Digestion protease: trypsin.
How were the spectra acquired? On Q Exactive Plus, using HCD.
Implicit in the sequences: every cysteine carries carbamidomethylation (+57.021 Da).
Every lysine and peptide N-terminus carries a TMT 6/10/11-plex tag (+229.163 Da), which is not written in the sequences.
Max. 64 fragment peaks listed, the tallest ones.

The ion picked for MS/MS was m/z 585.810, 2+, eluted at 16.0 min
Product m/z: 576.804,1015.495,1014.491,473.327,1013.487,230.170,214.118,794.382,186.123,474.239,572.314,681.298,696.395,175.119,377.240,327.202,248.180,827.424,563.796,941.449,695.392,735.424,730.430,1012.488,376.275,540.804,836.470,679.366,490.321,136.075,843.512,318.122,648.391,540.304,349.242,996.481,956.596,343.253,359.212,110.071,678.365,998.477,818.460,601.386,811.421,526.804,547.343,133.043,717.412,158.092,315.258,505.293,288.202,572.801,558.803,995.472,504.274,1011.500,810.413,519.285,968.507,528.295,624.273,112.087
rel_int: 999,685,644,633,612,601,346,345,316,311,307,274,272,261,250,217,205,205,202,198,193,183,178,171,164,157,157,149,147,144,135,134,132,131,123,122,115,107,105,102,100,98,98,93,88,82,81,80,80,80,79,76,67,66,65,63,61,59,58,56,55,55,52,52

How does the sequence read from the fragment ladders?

Precursor: m/z 585.810; charge: 2+; neutral mass: 1169.605 Da.

For the y series, read from the C-terminus and start from water plus a proton (19.018):
y1 175.119: +156.101 = R
y ion 624.273: +449.154 = an open gap
y ion 681.298: +57.025 = G
y ion 794.382: +113.084 = L/I
The gap from the last y ion to the whole peptide (MH+) is 376.23, which corresponds to F with the terminal +229.16

Series: b; read from: N-terminus; start: a proton (1.007):
b1 377.240: +376.233 = F with the terminal +229.16
b2 490.321: +113.081 = L/I
b3 547.343: +57.022 = G
b4 648.391: +101.048 = T
b5 735.424: +87.033 = S
b6 836.470: +101.046 = T
Gap from the last b ion to MH+ - H2O: 316.13 = a gap, perhaps C(+57.02) + R

b 836.470 plus y 175.119 differs from the neutral mass plus two protons by 160.03 = C(+57.02)

Sequence matched: FIGTSTCR (theoretical mass 1169.607 Da). The mass differences alone cannot distinguish L from I.

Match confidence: near certain
Assignments: 112.087 -> immonium R-NH3 | 133.043 -> immonium C(cam) | 158.092 -> y1-NH3 | 175.119 -> y1 | 230.170 -> intact tag | 318.122 -> y2-NH3 | 349.242 -> a1 | 377.240 -> b1 | 490.321 -> b2 | 547.343 -> b3 | 576.804 -> precursor-H2O^2 | 624.273 -> y5 | 648.391 -> b4 | 681.298 -> y6 | 717.412 -> b5-H2O | 735.424 -> b5 | 794.382 -> y7 | 818.460 -> b6-H2O | 836.470 -> b6